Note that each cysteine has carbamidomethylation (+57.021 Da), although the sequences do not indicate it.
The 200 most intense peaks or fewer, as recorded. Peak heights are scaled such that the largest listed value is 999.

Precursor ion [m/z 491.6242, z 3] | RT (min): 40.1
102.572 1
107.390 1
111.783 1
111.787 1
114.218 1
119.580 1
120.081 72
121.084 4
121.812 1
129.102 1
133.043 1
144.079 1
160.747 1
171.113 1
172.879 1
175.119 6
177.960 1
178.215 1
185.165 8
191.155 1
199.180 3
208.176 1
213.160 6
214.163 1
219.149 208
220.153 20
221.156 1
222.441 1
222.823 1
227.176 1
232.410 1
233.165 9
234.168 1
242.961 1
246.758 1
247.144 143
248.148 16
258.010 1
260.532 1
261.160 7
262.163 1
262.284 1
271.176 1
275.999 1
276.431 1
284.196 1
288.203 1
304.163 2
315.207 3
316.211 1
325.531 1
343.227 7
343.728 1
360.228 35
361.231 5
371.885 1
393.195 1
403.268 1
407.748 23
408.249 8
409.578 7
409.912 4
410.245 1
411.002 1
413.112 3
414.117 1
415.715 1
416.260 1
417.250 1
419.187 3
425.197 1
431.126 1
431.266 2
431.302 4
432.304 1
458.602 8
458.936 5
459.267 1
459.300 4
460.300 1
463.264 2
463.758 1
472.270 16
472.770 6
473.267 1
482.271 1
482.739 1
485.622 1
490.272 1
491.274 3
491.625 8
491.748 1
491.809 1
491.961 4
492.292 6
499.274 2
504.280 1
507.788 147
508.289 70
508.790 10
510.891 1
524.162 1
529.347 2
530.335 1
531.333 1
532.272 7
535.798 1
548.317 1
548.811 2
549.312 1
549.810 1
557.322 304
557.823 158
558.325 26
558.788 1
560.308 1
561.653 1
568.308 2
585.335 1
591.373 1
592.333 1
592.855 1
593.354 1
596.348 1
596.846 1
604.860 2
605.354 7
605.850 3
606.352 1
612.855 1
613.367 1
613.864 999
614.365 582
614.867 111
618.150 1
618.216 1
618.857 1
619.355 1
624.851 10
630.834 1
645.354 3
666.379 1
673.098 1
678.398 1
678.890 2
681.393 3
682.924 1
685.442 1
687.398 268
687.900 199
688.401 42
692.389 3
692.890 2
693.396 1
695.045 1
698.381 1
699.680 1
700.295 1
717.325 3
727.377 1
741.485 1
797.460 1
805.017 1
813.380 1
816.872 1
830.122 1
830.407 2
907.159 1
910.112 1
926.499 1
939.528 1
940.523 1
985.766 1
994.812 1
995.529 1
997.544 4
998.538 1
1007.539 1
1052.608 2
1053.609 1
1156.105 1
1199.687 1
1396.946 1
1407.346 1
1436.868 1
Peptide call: VFLVAEERIQLR
Conf.: almost certain, 99%
Next best: none in contention
Modified residues: none
Formula: C67H113N19O18
Monoisotopic mass: 1471.8511 Da
Intensity explained: 97%
Cleavages seen: 11 of 11
Measured neutral mass: 1471.851 Da
Peak annotations:
mz,ion
175.119,y1
288.203,y2
416.260,y3
529.347,y4
685.442,y5
343.227,y5 2+
407.748,y6 2+
472.270,y7 2+
507.788,y8 2+
557.322,y9 2+
371.885,y9 3+
613.864,y10 2+
409.578,y10 3+
687.398,y11 2+
458.602,y11 3+
247.144,b2
360.228,b3
459.300,b4
530.335,b5
271.176,y2-NH3
797.460,y6-NH3
463.264,y7-H2O 2+
997.544,y8-NH3
499.274,y8-NH3 2+
548.317,y9-H2O 2+
548.811,y9-NH3 2+
604.860,y10-H2O 2+
605.354,y10-NH3 2+
678.398,y11-H2O 2+
678.890,y11-NH3 2+
463.758,b8-H2O 2+
219.149,a2
431.302,a4
485.622,p-H2O 3+
491.625,p 3+
171.113,VA internal
185.165,LV-CO internal
213.160,LV internal
233.165,FL-CO internal
261.160,FL internal
284.196,LVA internal
431.266,FLVA internal
120.081,imm. F
121.084,imm. F 13C
214.163,LV internal 13C
220.153,a2 13C
221.156,a2 13C2
234.168,FL-CO internal 13C
248.148,b2 13C
262.163,FL internal 13C
343.728,y5 2+ 13C
361.231,b3 13C
408.249,y6 2+ 13C
409.912,y10 3+ 13C
410.245,y10 3+ 13C2
432.304,a4 13C
458.936,y11 3+ 13C
459.267,y11 3+ 13C2
460.300,b4 13C
472.770,y7 2+ 13C
491.961,p 3+ 13C
492.292,p 3+ 13C2
508.289,y8 2+ 13C
508.790,y8 2+ 13C2
549.312,y9-NH3 2+ 13C
549.810,y9-NH3 2+ 13C2
557.823,y9 2+ 13C
558.325,y9 2+ 13C2
605.850,y10-NH3 2+ 13C
606.352,y10-NH3 2+ 13C2
614.365,y10 2+ 13C
614.867,y10 2+ 13C2
687.900,y11 2+ 13C
688.401,y11 2+ 13C2
998.538,y8-NH3 13C

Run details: Sample details: run type: standard. Precursor fragmentation: HCD. No biological sample was used; the peptides were synthesised.